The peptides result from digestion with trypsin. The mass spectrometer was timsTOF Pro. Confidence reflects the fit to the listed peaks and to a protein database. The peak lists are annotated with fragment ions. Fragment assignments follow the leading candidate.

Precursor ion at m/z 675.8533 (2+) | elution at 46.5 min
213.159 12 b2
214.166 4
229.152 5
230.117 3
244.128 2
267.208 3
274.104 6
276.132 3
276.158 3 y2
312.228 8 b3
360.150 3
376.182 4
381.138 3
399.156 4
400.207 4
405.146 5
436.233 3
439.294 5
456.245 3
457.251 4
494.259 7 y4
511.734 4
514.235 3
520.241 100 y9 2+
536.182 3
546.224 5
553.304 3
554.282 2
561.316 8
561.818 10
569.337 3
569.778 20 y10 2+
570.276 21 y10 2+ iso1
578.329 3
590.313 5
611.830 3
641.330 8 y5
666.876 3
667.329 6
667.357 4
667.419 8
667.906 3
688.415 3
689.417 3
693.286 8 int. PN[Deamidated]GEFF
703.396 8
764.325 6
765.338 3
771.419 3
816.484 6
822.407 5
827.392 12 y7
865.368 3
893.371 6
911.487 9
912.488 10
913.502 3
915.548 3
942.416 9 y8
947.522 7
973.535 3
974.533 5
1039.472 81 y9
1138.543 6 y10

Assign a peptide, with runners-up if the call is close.
VLVPN[Deamidated]GEFFAEK - 0.99